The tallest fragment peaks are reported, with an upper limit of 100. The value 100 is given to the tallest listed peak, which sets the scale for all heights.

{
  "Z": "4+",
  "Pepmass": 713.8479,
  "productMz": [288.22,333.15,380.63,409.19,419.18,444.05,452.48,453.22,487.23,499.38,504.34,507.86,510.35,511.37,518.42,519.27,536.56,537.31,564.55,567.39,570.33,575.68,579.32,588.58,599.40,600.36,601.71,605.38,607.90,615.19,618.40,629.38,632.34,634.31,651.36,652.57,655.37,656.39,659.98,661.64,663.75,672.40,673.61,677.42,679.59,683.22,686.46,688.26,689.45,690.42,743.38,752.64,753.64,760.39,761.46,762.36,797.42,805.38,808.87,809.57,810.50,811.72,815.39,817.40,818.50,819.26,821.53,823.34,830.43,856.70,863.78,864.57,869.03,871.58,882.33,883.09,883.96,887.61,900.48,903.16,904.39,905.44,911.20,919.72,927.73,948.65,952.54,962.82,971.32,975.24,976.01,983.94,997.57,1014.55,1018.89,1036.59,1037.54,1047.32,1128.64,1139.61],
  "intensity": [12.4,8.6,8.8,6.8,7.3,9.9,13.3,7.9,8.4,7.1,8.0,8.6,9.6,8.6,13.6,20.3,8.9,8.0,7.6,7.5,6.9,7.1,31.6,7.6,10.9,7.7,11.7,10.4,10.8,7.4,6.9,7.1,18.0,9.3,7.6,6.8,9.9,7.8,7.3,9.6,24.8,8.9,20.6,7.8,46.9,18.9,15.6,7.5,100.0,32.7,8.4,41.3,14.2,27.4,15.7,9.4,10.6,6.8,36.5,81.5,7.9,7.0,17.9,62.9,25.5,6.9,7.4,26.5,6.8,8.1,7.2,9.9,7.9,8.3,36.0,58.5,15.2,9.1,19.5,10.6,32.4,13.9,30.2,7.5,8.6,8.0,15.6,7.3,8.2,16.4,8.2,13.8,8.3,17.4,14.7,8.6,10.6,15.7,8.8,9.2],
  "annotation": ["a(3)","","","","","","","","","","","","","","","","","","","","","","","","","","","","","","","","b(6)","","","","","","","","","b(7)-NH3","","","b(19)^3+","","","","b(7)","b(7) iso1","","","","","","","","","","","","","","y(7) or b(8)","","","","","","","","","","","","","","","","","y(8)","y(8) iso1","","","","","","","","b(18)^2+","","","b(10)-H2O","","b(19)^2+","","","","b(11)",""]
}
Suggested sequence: TVDKSTGKPTLYNVSLIMSDTASTC(+57.02)Y
Assignment confidence: 0.90
Close rivals: none close
PTMs: carbamidomethylation on C25 | Chemical formula: C122H198N30O44S2 | Theoretical neutral mass: 2851.3620 Da | Precursor mass error: +0.2 ppm | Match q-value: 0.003 | Precursor neutral mass: 2851.362 Da

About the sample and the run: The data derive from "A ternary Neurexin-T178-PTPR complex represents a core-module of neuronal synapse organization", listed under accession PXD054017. Species in the dataset: Mus musculus and Rattus norvegicus. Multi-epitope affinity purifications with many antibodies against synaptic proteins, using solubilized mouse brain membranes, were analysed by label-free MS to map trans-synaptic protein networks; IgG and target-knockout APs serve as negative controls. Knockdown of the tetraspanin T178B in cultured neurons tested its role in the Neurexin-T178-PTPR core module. Experimental condition: material: brain membrane fraction; treatment: affinity purification with anti-NRX1A; method: Orbitrap Elite, CID top10. enzyme=trypsin. MS2 resolution: low (0.5 m/z tolerance).